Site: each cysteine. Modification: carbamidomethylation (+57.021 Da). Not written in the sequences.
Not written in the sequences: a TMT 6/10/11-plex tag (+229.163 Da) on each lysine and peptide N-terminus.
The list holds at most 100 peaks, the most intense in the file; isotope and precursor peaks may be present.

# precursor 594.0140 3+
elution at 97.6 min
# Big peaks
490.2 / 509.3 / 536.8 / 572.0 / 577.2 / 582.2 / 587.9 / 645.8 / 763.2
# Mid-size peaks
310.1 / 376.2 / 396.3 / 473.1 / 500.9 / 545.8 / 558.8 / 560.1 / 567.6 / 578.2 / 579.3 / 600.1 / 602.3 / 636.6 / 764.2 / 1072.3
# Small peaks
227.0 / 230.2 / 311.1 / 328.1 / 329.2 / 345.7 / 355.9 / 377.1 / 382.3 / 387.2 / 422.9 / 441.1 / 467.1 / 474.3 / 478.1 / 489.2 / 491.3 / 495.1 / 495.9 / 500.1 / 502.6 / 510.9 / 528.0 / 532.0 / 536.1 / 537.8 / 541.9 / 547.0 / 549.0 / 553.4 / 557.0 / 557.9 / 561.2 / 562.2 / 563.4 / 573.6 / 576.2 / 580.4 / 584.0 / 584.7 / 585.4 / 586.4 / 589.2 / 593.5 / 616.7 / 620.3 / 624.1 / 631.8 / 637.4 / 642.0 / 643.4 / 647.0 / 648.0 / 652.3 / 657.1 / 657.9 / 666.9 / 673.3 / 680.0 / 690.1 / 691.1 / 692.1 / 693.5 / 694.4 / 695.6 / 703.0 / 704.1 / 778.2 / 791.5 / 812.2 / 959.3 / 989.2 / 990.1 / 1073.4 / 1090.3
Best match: GISIYPETLSNK (high)
Mods: only the fixed ones
Elemental formula: C75[13C]8H136N16[15N]2O24
Precursor mass error: +1.0 ppm
Explained intensity: 64%
Species: Mus musculus
Observed mass: 1779.020 Da
Order not fixed by the main ion series: G1-I4, P6-E7
Fragment matches: y1 +K (376.2) | y2 +N (490.2) | y3 +S (577.2) | y5++ +TL (396.3) | y7++ +PE (509.3) | b4 (600.1) | b5 +Y (763.2) | b8++ +PET (545.8) | b9++ +L (602.3) | b10++ +S (645.8) | y2-NH3 (473.1) | y3-NH3 (560.1) | b8-H2O (1072.3) | b8-H2O++ (536.8) | b10-H2O++ (636.6) | parent-H2O+++ (587.9) | y1 iso1 (377.1) | y2-NH3 iso1 (474.3) | y2 iso1 (491.3) | y3-NH3 iso1 (561.2) | y3 iso1 (578.2) | b5 iso1 (764.2) | b8-H2O iso1 (1073.4)

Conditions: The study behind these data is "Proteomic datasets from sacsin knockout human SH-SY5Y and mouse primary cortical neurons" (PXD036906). The sample was prepared from Mus musculus. Digestion of the proteins employed trypsin. Spectra were acquired by CID fragmentation. Fragment tolerance: 0.5 m/z.